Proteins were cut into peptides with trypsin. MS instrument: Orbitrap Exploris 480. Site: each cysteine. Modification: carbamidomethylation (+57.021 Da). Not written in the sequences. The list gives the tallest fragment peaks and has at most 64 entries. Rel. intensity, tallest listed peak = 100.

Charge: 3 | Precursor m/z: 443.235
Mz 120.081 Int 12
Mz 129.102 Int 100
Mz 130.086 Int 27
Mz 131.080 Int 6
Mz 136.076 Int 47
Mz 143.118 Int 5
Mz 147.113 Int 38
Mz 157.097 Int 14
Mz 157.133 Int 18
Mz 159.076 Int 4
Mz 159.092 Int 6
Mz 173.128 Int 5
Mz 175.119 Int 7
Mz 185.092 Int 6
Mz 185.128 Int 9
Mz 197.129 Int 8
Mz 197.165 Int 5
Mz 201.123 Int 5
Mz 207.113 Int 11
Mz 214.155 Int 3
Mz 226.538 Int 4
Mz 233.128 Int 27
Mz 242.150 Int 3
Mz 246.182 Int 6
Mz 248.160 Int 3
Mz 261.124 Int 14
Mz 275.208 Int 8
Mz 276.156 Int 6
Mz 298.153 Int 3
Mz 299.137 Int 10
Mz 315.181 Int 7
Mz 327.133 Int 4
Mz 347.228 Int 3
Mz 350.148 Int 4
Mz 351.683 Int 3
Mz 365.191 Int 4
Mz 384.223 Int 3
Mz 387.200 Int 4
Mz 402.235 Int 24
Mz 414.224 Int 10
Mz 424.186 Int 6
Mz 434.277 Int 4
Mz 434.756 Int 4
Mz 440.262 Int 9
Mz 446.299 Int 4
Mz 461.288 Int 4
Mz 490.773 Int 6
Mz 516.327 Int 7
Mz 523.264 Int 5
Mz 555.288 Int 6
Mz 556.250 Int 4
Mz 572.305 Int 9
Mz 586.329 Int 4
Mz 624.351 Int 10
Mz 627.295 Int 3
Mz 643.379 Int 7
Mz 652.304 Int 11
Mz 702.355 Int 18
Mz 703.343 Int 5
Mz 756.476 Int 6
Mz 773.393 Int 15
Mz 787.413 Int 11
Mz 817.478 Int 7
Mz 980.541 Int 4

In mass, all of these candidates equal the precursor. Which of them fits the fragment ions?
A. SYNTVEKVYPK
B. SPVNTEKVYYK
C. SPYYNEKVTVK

C, SPYYNEKVTVK. Matching b and y ions: 1 for A, 3 for B and 9 for C.

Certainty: very high
Fragment matches:
- 147.113: y1
- 246.182: y2
- 347.228: y3
- 446.299: y4
- 817.478: y7
- 980.541: y8
- 490.773: y8++
- 572.305: y9++
- 414.224: y10+++
- 185.092: b2
- 129.102: y1-H2O
- 130.086: y1-NH3
- 157.097: a2
- 424.186: internal-PYY
- 136.076: Y immonium